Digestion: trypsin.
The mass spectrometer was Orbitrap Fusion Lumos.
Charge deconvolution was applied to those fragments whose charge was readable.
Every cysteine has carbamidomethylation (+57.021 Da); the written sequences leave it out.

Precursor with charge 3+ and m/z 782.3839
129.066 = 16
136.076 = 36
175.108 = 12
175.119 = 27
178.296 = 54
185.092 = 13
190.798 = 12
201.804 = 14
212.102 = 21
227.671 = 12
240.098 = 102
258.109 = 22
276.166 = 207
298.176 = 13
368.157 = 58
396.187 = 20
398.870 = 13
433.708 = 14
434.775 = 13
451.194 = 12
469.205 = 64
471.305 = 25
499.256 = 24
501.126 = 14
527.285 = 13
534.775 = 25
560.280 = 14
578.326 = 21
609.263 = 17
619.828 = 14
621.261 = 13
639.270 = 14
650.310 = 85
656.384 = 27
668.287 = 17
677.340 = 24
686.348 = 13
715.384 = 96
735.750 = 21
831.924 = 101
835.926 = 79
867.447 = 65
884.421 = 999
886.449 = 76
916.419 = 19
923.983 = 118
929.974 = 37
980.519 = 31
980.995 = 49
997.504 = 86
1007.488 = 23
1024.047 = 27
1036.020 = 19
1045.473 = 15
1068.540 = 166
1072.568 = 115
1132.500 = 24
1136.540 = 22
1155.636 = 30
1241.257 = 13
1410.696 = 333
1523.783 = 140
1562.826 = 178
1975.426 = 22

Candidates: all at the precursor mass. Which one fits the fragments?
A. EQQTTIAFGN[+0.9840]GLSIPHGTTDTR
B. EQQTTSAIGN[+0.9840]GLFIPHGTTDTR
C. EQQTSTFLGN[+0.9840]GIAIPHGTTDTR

C, i.e. EQQTSTFLGN[+0.9840]GIAIPHGTTDTR. Matches (b and y ions) = 8 for A, 10 for B and 16 for C.

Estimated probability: 99%
Fragment annotation: 175.119 [y1+], 240.098 [b2-H2O+], 258.109 [b2+], 276.166 [y2+], 368.157 [b3-H2O+], 433.708 [y8-H2O++], 469.205 [b4-H2O+], 499.256 [y9++], 534.775 [y10++], 609.263 [internal-PHGTTD], 619.828 [y12++], 650.310 [y6+], 677.340 [y13++], 835.926 [y16++], 884.421 [y8+], 886.449 [y17++], 929.974 [y18++], 997.504 [y9+], 1068.540 [y10+], 1410.696 [y14+], 1523.783 [y15+]